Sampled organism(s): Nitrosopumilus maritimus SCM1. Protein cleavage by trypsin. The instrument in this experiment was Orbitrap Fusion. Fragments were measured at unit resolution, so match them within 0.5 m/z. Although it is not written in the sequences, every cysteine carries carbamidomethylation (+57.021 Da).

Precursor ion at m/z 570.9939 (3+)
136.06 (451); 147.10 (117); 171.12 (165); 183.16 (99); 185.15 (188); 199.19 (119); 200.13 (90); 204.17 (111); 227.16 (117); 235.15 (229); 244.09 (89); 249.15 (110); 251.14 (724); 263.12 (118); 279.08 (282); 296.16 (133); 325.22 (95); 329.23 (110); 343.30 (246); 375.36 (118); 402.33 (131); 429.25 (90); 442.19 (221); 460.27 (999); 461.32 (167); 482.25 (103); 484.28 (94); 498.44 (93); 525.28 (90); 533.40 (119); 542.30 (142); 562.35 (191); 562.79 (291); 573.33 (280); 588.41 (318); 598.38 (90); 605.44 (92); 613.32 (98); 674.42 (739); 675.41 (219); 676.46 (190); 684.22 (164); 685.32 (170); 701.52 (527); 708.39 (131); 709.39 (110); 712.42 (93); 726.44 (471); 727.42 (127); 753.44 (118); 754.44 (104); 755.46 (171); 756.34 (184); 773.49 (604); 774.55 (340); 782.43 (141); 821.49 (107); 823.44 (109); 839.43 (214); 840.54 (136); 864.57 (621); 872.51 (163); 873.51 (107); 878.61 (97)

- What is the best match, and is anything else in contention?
  1) LAQDIAGGLVVTLPSEK | 99%

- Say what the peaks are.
  y(1)+ (147.10), b(2)+ (185.15), b(3)-NH3+ (296.16), y(4)+ (460.27), y(4)+ iso1 (461.32), y(5)+ (573.33), y(6)+ (674.42), y(6)+ iso1 (675.41), b(8)-H2O+ (708.39), b(8)+ (726.44), b(8)+ iso1 (727.42), y(7)+ (773.49), y(7)+ iso1 (774.55), b(9)-H2O+ (821.49), b(9)+ (839.43), b(9)+ iso1 (840.54), y(8)+ (872.51), y(8)+ iso1 (873.51)

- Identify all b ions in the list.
  b2, b8 and b9.

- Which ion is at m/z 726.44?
  The peak at m/z 726.44 belongs to b(8)+, i.e. the first 8 residues (LAQDIAGG), charge 1+.